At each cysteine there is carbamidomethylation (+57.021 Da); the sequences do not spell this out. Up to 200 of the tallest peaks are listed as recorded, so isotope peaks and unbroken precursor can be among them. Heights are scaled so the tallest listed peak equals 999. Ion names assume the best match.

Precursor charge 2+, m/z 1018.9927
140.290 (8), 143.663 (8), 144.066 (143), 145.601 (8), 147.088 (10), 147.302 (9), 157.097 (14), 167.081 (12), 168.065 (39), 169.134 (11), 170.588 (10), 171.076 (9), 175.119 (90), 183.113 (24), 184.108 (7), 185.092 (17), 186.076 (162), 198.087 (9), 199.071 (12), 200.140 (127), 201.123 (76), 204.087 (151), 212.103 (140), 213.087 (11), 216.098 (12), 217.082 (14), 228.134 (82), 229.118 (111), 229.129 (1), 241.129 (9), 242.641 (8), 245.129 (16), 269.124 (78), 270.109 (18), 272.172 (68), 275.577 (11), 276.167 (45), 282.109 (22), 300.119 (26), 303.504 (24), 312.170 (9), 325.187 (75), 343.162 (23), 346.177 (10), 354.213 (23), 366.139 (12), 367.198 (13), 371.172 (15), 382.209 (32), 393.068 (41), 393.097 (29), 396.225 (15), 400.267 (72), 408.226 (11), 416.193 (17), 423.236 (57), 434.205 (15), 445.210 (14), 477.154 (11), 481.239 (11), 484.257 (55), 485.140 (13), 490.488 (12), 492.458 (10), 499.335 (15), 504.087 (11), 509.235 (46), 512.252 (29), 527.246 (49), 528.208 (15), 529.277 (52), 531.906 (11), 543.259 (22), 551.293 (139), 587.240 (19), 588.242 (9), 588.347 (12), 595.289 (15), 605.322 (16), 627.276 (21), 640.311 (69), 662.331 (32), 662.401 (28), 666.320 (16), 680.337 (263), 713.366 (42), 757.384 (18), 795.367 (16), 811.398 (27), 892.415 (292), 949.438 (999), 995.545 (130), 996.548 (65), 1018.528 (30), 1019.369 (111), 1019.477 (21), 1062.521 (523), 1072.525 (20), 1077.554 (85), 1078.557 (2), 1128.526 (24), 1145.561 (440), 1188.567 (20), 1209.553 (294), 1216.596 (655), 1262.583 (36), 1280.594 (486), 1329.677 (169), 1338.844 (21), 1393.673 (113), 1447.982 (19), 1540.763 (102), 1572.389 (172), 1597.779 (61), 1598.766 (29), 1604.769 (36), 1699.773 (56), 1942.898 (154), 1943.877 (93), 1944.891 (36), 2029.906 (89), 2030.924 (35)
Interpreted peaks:
175.119	y(1) +R
276.167	y(2) +T
423.236	y(3) +F
551.293	y(4) +Q
680.337	y(5) +E
795.367	y(6) +D
892.415	y(7) +P
949.438	y(8) +G
1062.521	y(9) +L
1209.553	y(10) +M[Oxidation]
1280.594	y(11) +A
1393.673	y(12) +L
1604.769	y(14) +PN
229.118	b(2) +VE
757.384	b(7)
1145.561	b(11)
662.331	y(5)-H2O
1216.596	y(11)-CH4SO
1262.583	y(11)-H2O
1329.677	y(12)-CH4SO
512.252	b(5)-H2O
627.276	b(6)-NH3
811.398	b(8)-NH3
1128.526	b(11)-NH3
201.123	a(2)
184.108	int. PN-CO
185.092	int. PD-CO
200.140	int. NL-CO
212.103	int. PN
213.087	int. PD
228.134	int. NL
269.124	int. GPN
270.109	int. GPD
325.187	int. PNL
382.209	int. GPNL
396.225	int. PNLA
416.193	int. FGPN
543.259	int. PNLAM[Oxidation]
Proposed peptide: VEFGPNLAM[Oxidation]LGPDEQFTR (confidence 99%)
Calculated monoisotopic mass: 2035.9673 Da
Backbone bonds with an ion: 14 of 17
Neutral mass: 2035.971 Da

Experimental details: This one is from Schistosoma mansoni. Adult worms perfused from mice at 45 days, fixed in RNAlater, microdissected; sonicated, RapiGest denaturation, reduction/alkylation, trypsin digestion; nano-LC-MS/MS DDA on Q Exactive HF, Orbitrap Fusion (CID/HCD) or Q Exactive (geLC). Cleaved with trypsin.